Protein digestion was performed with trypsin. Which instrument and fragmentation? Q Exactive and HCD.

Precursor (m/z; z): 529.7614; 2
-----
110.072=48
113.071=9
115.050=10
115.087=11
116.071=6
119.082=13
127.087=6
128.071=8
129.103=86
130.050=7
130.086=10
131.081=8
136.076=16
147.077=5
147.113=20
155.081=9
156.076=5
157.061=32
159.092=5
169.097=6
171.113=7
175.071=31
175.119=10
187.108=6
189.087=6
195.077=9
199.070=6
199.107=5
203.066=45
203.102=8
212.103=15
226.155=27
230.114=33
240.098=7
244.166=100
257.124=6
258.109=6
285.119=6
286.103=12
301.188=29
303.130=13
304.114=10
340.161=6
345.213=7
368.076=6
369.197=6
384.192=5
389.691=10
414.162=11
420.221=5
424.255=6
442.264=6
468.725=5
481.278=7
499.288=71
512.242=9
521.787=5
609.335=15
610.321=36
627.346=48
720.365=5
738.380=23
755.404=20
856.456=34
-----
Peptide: SDTQQGPTPK, 99%
Chemical formula: C43H71N13O18 | Precursor error: +4.0 ppm | Matched intensity: 67% | Backbone bonds with an ion: 8 of 9 | Stretches of unproven order: S1-D2
Marked peaks:
244.166,y2
129.103,y1-H2O
499.288,y5
627.346,y6
203.066,b2
610.321,y6-NH3
856.456,y8
230.114,internal-TQ
175.071,a2
226.155,y2-H2O
738.380,y7-NH3
755.404,y7
147.113,y1
212.103,internal-TQ-H2O
609.335,y6-H2O
286.103,b3-H2O
414.162,b4-H2O
130.086,y1-NH3
304.114,b3
155.081,internal-GP
171.113,internal-PT-CO
481.278,y5-H2O
345.213,y3
424.255,y4-H2O
257.124,internal-QQ
442.264,y4
369.197,y7-H2O 2+
127.087,internal-GP-CO
199.107,internal-PT